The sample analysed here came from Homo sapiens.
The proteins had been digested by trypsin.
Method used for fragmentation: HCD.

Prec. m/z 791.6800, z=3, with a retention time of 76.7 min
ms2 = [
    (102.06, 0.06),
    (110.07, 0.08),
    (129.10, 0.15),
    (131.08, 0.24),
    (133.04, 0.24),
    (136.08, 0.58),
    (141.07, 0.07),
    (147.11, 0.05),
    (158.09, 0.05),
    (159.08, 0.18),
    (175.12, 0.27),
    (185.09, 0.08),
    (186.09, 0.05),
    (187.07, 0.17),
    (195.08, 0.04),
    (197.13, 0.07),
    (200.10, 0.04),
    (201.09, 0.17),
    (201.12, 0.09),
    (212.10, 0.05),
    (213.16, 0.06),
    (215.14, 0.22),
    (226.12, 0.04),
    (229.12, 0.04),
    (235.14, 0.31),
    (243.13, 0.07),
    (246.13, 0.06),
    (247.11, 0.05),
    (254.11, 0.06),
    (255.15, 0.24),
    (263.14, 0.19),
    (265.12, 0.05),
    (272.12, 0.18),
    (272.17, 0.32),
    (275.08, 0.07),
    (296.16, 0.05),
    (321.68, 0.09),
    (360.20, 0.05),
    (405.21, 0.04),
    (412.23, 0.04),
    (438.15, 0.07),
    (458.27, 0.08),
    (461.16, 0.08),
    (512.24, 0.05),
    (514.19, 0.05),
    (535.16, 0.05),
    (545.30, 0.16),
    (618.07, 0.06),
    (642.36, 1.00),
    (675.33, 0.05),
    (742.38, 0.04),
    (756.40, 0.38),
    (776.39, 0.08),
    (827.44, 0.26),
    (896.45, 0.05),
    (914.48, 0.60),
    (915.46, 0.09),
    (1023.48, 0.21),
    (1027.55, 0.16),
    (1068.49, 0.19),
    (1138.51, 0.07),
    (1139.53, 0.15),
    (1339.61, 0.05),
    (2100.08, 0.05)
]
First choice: VYC(+57.02)N(+0.98)METGETC(+57.02)ISANPSSVPR
Estimated probability: 55%
Alternative assignments: VYC(+57.02)NMETGETC(+57.02)ISANPSSVPR selected as M+1 (45%)
The extra dalton could be deamidation or an isotope peak.
Source protein: Collagen alpha-2(V) chain (COL5A2, P05997) | Species: Homo sapiens
Explained peaks (first sequence):
y1 175.12
y2 272.17
y4 458.27
y5 545.30
y6 642.36
y6²⁺ 321.68
y7 756.40
y8 827.44
y9 914.48
y10 1027.55
b2 263.14
y1-NH3 158.09
y2-NH3 255.15
a2 235.14
int TG-CO 131.08
int TG-H2O 141.07
int TG 159.08
int PS 185.09
int AN 186.09
int GE 187.07
int VP 197.13
int IS 201.12
int PSS-H2O 254.11
int PSS 272.12
immonium E 102.06
immonium C(cam) 133.04
immonium Y 136.08